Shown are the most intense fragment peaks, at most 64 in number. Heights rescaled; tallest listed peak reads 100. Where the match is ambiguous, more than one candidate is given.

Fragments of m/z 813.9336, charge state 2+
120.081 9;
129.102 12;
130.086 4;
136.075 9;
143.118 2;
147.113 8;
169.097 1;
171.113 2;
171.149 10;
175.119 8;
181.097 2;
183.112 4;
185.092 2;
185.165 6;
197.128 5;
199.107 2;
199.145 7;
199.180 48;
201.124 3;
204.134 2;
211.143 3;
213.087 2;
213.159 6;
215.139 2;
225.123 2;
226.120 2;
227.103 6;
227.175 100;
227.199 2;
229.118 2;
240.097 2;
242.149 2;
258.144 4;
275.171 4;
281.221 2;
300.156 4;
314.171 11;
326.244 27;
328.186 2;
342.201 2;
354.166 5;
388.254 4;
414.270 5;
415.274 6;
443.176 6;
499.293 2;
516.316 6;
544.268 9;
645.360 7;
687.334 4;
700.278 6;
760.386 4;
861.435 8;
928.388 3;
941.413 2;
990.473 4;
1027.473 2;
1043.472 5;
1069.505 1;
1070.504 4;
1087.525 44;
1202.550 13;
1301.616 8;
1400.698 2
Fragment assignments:
m/z 129.10: y1-H2O
m/z 130.09: y1-NH3
m/z 147.11: y1
m/z 171.15: internal VV-CO
m/z 185.09: internal DP-CO
m/z 185.17: internal LV-CO
m/z 199.11: internal PE-CO
m/z 199.15: internal VV
m/z 199.18: a2
m/z 213.09: internal DP
m/z 213.16: internal LV
m/z 227.10: internal PE
m/z 227.18: b2
m/z 242.15: internal QL
m/z 258.14: y2-NH3
m/z 275.17: y2
m/z 314.17: internal VVD
m/z 326.24: b3
m/z 388.25: y3
m/z 443.18: internal DPET
m/z 499.29: y4-NH3
m/z 516.32: y4
m/z 544.27: y9^2+
m/z 645.36: y5
m/z 700.28: internal PETDEQ
m/z 760.39: y6
m/z 861.44: y7
m/z 990.47: y8
m/z 1069.51: y9-H2O
m/z 1070.50: y9-NH3
m/z 1087.53: y9
m/z 1202.55: y10
m/z 1301.62: y11
m/z 1400.70: y12
Peptide candidates:
1) LLVVDPETDEQLQK	high, 99%
Modifications: none | Formula: C71H119N17O26 | Monoisotopic mass: 1625.8512 Da | Intensity explained: 80% | Protein: Na(+)/H(+) exchange regulatory cofactor NHE-RF1 (NHERF1, O14745) | Neutral mass: 1625.853 Da

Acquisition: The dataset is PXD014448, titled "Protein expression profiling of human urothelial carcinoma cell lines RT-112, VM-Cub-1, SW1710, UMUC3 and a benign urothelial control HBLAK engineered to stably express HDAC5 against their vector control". Sample: Homo sapiens. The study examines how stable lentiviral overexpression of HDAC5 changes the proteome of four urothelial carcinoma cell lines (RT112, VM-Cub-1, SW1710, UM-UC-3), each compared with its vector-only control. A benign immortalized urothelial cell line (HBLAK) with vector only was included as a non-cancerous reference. The sample: strain: RT-112; material: cultured cells; genotype: HDAC5 overexpression (lentiviral); health: urothelial carcinoma; medium: DMEM GlutaMAX with 10% fetal calf serum. Digestion of the proteins employed trypsin. MS/MS on Q Exactive, fragmentation by HCD.